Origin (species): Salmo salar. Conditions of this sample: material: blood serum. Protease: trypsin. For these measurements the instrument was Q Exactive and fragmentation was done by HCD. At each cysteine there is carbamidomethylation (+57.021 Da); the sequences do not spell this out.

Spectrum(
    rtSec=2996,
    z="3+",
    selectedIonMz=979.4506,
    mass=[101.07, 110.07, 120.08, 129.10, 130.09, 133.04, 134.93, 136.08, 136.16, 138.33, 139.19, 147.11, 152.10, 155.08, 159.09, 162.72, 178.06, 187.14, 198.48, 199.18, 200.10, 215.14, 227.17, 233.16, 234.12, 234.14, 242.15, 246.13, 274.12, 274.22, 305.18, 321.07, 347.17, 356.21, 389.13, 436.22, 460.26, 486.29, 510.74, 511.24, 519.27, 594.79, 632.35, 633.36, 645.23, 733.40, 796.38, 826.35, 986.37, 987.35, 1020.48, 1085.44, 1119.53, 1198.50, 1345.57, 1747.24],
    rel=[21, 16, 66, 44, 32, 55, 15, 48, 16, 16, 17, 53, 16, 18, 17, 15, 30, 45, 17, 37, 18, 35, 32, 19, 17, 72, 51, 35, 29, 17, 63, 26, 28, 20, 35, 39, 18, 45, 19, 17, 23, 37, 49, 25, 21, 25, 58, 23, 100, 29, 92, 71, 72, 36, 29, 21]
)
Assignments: 147.11 [y1], 234.14 [y2], 305.18 [y3], 436.22 [y4], 826.35 [y7], 986.37 [y8], 1085.44 [y9], 1345.57 [y11], 519.27 [b4], 632.35 [b5], 733.40 [b6], 1020.48 [b9], 510.74 [b9^2], 1119.53 [b10], 796.38 [b14^2], 129.10 [y1-H2O], 130.09 [y1-NH3], 187.14 [internal-IT-CO], 200.10 [internal-AQ], 215.14 [internal-IT], 242.15 [internal-IQ], 246.13 [internal-CI-CO], 274.12 [internal-CI], 321.07 [internal-CC], 347.17 [internal-QAF], 389.13 [internal-TDGD], 101.07 [Q immonium], 120.08 [F immonium], 133.04 [C(cam) immonium], 136.08 [Y immonium]
First choice: RAQYITDGDVCIQAFLVCCTEMASK - 99%
Mass error: -1.3 ppm
Matched intensity: 70%
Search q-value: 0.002